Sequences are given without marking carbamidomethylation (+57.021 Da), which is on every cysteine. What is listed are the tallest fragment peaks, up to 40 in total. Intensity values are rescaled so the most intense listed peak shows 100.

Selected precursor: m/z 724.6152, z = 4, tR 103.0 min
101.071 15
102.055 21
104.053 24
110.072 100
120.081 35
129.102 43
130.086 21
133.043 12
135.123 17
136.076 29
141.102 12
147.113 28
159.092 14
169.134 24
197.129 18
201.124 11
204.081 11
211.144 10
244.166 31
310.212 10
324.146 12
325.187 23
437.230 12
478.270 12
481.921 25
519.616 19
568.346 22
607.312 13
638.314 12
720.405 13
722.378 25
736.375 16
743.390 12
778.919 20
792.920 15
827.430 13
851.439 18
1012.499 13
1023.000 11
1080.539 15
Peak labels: 147.113 (y1 +K), 478.270 (y4 +SMI), 607.312 (y5 +E), 720.405 (y6 +L), 851.439 (y7 +M), 1080.539 (y9 +TQ), 638.314 (b11^2), 736.375 (b13^2 +PV), 792.920 (b14^2 +I), 1023.000 (b18^2), 129.102 (y1-H2O), 130.086 (y1-NH3), 310.212 (internal PVI), 101.071 (imm Q), 102.055 (imm E), 104.053 (imm M), 133.043 (imm C(cam))
Ranked matches:
1. MMIGRCNRAGKPVICATQMLESMIK, 90%
Modifications: only the fixed ones
Precursor mass error: +2.5 ppm
Share of listed intensity explained: 37%
Protein: Pyruvate kinase PKM (Pkm, P52480)
Order taken from the database: M1-K11, P12-V13, C15-A16, T17-Q18, S22-I24

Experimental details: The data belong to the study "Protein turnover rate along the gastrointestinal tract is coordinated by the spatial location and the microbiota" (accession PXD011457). The biological material was derived from Mus musculus. Digestion was done with trypsin. Fragmentation used: HCD.